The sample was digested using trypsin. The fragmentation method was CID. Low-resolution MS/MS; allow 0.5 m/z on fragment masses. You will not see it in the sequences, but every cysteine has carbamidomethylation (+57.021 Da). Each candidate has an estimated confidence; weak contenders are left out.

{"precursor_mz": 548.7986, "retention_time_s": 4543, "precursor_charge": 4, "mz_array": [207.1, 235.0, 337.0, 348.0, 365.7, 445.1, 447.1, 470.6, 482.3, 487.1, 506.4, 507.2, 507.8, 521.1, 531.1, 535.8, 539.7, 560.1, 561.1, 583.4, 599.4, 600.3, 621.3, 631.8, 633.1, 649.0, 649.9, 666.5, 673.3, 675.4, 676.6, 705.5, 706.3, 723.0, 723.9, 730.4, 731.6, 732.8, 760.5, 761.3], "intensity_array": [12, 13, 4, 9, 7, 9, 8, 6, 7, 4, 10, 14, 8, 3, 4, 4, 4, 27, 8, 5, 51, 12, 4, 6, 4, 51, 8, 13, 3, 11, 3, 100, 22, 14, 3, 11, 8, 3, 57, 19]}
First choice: TGHVEIVEHFLSLGLDINAK
Certainty: high
PTMs: none | Formula: C99H158N26O30 | Calculated mass: 2191.1637 Da | Precursor mass error: +0.7 ppm | Cleavages seen: 6 of 19 | Order taken from the database: T1-L11, I17-K20
Peak labels:
365.7: y7++
445.1: y4
560.1: y5
561.1: y5 M+1
631.8: b11++
666.5: b12-H2O++
673.3: y6
675.4: b12++
723.0: b13-H2O++
730.4: y7
760.5: b14++